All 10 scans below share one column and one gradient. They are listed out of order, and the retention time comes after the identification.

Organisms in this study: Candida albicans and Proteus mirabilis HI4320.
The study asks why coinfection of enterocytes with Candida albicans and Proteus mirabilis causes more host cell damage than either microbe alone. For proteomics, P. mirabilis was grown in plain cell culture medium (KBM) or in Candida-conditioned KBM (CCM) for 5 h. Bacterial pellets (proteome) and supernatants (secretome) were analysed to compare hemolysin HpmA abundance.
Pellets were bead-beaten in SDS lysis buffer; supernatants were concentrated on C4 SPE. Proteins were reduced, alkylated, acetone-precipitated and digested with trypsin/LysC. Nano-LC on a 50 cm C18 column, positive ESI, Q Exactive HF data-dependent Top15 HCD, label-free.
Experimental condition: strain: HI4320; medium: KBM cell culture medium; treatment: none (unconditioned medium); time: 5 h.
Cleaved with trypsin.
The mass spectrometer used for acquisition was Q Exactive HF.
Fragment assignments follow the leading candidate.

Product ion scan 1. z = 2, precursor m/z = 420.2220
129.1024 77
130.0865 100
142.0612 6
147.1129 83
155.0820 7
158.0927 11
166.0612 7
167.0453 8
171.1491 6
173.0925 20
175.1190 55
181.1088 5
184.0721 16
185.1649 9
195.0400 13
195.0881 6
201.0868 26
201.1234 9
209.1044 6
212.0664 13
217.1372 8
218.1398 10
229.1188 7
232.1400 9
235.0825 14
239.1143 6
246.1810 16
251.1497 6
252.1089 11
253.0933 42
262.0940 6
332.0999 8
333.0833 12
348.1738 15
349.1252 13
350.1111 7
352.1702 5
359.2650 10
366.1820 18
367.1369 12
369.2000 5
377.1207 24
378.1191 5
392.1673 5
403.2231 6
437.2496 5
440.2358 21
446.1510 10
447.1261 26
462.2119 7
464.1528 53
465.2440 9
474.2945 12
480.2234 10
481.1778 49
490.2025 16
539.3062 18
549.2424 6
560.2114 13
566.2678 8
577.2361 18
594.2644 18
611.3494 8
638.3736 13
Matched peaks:
m/z 147.1129: y1
m/z 246.1810: y2
m/z 359.2650: y3
m/z 474.2945: y4
m/z 611.3494: y5
m/z 481.1778: b4
m/z 594.2644: b5
m/z 129.1024: y1-H2O
m/z 130.0865: y1-NH3
m/z 212.0664: b2-NH3
m/z 349.1252: b3-NH3
m/z 464.1528: b4-NH3
m/z 577.2361: b5-NH3
m/z 566.2678: a5
m/z 367.1369: internal NHD
m/z 465.2440: internal HDLV
m/z 480.2234: internal NHDL
Hits:
  NNHDLVK [99%]
RT (min): 14.3

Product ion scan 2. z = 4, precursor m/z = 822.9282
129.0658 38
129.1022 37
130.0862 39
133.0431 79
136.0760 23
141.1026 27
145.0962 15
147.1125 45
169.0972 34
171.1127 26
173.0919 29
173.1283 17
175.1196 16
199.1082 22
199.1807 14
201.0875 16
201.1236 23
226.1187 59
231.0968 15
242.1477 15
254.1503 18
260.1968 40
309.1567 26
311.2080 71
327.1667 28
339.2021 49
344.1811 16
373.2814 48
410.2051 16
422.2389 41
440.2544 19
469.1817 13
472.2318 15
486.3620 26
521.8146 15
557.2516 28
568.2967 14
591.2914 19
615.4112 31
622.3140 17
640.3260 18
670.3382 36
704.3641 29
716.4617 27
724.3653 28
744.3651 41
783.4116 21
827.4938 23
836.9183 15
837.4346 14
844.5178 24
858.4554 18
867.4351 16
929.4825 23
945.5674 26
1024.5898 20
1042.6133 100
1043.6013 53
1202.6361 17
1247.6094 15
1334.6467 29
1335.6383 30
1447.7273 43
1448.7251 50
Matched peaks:
m/z 147.1125: y1
m/z 260.1968: y2
m/z 373.2814: y3
m/z 486.3620: y4
m/z 615.4112: y5
m/z 716.4617: y6
m/z 844.5178: y7
m/z 945.5674: y8
m/z 1042.6133: y9
m/z 521.8146: y9++
m/z 1202.6361: y10
m/z 837.4346: y15++
m/z 201.1236: b2
m/z 744.3651: b7
m/z 1334.6467: b12
m/z 1447.7273: b13
m/z 724.3653: b13++
m/z 836.9183: b16++
m/z 129.1022: y1-H2O
m/z 130.0862: y1-NH3
m/z 827.4938: y7-NH3
m/z 1024.5898: y9-H2O
m/z 339.2021: b4-H2O
m/z 173.1283: a2
m/z 129.0658: internal AG
m/z 141.1026: internal PA-CO
m/z 145.0962: internal TA-CO
m/z 169.0972: internal PA
m/z 171.1127: internal GI
m/z 173.0919: internal TA
m/z 199.1082: internal PT
m/z 201.0875: internal AE
m/z 226.1187: internal PAG
m/z 231.0968: internal TE
m/z 242.1477: internal QL
m/z 309.1567: internal PTQ-H2O
m/z 327.1667: internal PTQ
m/z 344.1811: internal TEI
m/z 557.2516: internal PTQTE
m/z 591.2914: internal PVEHQ
m/z 670.3382: internal PTQTEI
m/z 133.0431: immonium C(cam)
m/z 136.0760: immonium Y
m/z 1448.7251: b13 isotope
Hits:
  LSVGYSHPVEHQLPAGITAEC(cam)PTQTEILLK [99%]
RT (min): 123.8

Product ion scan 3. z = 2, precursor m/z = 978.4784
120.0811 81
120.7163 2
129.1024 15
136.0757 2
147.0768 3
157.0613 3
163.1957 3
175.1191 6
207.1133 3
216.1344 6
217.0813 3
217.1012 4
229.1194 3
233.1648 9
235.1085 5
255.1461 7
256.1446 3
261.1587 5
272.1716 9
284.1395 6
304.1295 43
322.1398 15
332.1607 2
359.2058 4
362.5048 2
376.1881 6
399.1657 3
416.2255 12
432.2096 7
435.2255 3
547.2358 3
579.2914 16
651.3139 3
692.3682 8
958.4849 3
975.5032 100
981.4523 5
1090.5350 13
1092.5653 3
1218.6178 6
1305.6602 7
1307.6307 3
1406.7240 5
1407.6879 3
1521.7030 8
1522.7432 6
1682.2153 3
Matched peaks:
m/z 175.1191: y1
m/z 272.1716: y2
m/z 359.2058: y3
m/z 416.2255: y4
m/z 579.2914: y5
m/z 692.3682: y6
m/z 975.5032: y8
m/z 1090.5350: y9
m/z 1218.6178: y10
m/z 1305.6602: y11
m/z 1406.7240: y12
m/z 322.1398: b3
m/z 435.2255: b4
m/z 981.4523: b9
m/z 255.1461: y2-NH3
m/z 958.4849: y8-NH3
m/z 157.0613: b2-H2O
m/z 304.1295: b3-H2O
m/z 1522.7432: b13-H2O
m/z 147.0768: a2
m/z 207.1133: internal SF-CO
m/z 216.1344: internal SK
m/z 217.0813: internal DT
m/z 229.1194: internal ID
m/z 233.1648: internal FI-CO
m/z 235.1085: internal SF
m/z 256.1446: internal PW-CO
m/z 261.1587: internal FI
m/z 284.1395: internal PW
m/z 376.1881: internal FID
m/z 399.1657: internal DPW
m/z 432.2096: internal DTSK
m/z 120.0811: immonium F
m/z 136.0757: immonium Y
Hits:
  SSFIDTSKDPWLYGSPR [99%]
RT (min): 105.3

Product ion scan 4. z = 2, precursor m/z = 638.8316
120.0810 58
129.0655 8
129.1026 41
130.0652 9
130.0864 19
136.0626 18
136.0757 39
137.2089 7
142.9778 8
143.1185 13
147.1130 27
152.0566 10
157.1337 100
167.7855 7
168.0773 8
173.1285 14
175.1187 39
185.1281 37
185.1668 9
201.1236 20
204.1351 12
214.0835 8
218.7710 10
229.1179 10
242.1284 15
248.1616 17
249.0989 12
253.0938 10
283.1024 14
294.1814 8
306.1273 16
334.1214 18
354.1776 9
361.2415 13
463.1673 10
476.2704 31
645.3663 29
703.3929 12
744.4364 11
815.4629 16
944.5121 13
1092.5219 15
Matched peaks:
m/z 147.1130: y1
m/z 248.1616: y2
m/z 361.2415: y3
m/z 476.2704: y4
m/z 703.3929: y6
m/z 1092.5219: y10
m/z 185.1281: b2
m/z 129.1026: y1-H2O
m/z 130.0864: y1-NH3
m/z 157.1337: a2
Hits:
  ALSGNMNIDLTK [99%]
RT (min): 63.1

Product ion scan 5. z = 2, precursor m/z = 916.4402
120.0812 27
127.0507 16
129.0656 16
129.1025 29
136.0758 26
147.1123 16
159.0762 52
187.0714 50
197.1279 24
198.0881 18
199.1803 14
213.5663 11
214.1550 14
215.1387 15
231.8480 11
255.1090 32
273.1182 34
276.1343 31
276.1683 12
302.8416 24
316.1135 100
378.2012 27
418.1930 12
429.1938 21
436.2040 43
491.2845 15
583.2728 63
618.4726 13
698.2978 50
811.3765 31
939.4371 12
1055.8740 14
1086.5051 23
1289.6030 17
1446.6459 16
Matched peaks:
m/z 147.1123: y1
m/z 436.2040: y4
m/z 583.2728: y5
m/z 698.2978: y6
m/z 811.3765: y7
m/z 939.4371: y8
m/z 1086.5051: y9
m/z 273.1182: b3
m/z 129.1025: y1-H2O
m/z 418.1930: y4-H2O
m/z 127.0507: b2-H2O
m/z 255.1090: b3-H2O
m/z 159.0762: internal SA
m/z 197.1279: internal LT-H2O
m/z 215.1387: internal LT
m/z 276.1343: internal FQ
m/z 120.0812: immonium F
Hits:
  GSQLTTSAFQIDFSSDK [99%]
RT (min): 117.3

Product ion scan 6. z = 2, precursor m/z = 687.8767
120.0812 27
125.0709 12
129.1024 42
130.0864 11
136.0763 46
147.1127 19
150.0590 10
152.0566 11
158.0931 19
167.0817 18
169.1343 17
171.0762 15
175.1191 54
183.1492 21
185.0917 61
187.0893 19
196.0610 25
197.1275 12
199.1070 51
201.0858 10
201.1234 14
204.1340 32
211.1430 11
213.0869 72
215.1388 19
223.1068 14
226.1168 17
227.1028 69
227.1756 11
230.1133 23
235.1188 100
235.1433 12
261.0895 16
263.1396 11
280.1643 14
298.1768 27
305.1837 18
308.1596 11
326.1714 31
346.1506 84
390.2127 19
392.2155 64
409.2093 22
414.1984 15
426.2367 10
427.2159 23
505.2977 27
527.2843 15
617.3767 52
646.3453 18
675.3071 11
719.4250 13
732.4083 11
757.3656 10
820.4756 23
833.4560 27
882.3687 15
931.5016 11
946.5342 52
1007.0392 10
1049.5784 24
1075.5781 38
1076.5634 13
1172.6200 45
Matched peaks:
m/z 147.1127: y1
m/z 204.1340: y2
m/z 305.1837: y3
m/z 392.2155: y4
m/z 505.2977: y5
m/z 719.4250: y7
m/z 820.4756: y8
m/z 1049.5784: y10
m/z 213.0869: b2
m/z 326.1714: b3
m/z 427.2159: b4
m/z 757.3656: b7
m/z 129.1024: y1-H2O
m/z 130.0864: y1-NH3
m/z 931.5016: y9-NH3
m/z 308.1596: b3-H2O
m/z 409.2093: b4-H2O
m/z 185.0917: a2
m/z 298.1768: a3
Hits:
  DPITQTTLISTGK [99%]
RT (min): 67.1

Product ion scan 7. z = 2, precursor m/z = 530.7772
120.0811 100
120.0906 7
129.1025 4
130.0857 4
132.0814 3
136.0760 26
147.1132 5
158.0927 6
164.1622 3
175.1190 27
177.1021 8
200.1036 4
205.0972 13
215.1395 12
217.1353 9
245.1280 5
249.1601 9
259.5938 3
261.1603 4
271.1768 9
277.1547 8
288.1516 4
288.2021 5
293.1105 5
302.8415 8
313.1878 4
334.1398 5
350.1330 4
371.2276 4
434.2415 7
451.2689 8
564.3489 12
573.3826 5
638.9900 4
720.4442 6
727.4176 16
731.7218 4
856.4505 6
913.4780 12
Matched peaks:
m/z 175.1190: y1
m/z 288.2021: y2
m/z 451.2689: y3
m/z 564.3489: y4
m/z 727.4176: y5
m/z 856.4505: y6
m/z 913.4780: y7
m/z 205.0972: b2
m/z 334.1398: b3
m/z 158.0927: y1-NH3
m/z 271.1768: y2-NH3
m/z 434.2415: y3-NH3
m/z 177.1021: a2
m/z 249.1601: internal YL-CO
m/z 277.1547: internal YL
m/z 293.1105: internal EY
m/z 350.1330: internal GEY
m/z 120.0811: immonium F
m/z 136.0760: immonium Y
Hits:
  FGEYLYLR [99%]
RT (min): 87.8

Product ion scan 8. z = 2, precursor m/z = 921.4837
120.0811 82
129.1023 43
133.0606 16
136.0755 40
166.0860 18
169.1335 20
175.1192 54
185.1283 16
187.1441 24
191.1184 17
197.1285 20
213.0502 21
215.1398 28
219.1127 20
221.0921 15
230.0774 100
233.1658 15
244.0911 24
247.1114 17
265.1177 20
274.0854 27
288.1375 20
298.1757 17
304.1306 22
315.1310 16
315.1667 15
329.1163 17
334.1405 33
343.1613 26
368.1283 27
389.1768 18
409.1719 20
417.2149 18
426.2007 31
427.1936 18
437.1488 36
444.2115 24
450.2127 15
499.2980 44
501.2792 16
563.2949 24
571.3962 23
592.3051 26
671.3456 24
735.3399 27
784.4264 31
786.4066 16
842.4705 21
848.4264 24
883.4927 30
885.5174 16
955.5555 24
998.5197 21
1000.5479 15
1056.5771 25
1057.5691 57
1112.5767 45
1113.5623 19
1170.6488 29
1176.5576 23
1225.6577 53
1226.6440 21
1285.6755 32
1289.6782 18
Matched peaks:
m/z 175.1192: y1
m/z 571.3962: y5
m/z 885.5174: y8
m/z 1000.5479: y9
m/z 1057.5691: y10
m/z 1170.6488: y11
m/z 1285.6755: y12
m/z 230.0774: b2
m/z 343.1613: b3
m/z 444.2115: b4
m/z 213.0502: b2-NH3
m/z 426.2007: b4-H2O
m/z 315.1667: a3
m/z 315.1310: internal NAE
Hits:
  DNITLDLGN(deam)NAEAVILR [95%]
RT (min): 151.3

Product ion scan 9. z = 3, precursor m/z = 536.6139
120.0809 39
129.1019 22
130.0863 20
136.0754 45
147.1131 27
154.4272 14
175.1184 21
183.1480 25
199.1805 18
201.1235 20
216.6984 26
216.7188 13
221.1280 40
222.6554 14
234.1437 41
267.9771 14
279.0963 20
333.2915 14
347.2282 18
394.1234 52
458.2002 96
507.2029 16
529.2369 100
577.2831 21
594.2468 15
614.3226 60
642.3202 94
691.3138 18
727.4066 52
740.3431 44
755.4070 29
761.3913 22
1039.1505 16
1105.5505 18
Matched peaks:
m/z 147.1131: y1
m/z 234.1437: y2
m/z 347.2282: y3
m/z 577.2831: y5
m/z 740.3431: y6
m/z 458.2002: b4
m/z 529.2369: b5
m/z 642.3202: b6
m/z 755.4070: b7
m/z 129.1019: y1-H2O
m/z 130.0863: y1-NH3
m/z 614.3226: a6
m/z 727.4066: a7
m/z 201.1235: internal LS
m/z 279.0963: internal YD
m/z 394.1234: internal YDD
m/z 136.0754: immonium Y
Hits:
  RGEDALIIYDDLSK [99%]
RT (min): 93.2

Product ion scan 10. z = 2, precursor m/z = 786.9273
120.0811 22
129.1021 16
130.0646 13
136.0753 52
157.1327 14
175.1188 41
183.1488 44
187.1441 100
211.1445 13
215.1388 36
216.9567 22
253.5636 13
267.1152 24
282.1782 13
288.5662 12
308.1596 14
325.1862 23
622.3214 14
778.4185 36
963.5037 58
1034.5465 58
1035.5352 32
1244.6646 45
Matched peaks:
m/z 175.1188: y1
m/z 622.3214: y5
m/z 778.4185: y7
m/z 963.5037: y9
m/z 1034.5465: y10
m/z 1244.6646: y12
m/z 215.1388: b2
m/z 187.1441: a2
m/z 183.1488: internal PL-CO
m/z 211.1445: internal PL
m/z 282.1782: internal PLA
m/z 325.1862: internal INP
m/z 136.0753: immonium Y
Hits:
  TINPLAGQGVNLGYR [99%]
RT (min): 96.7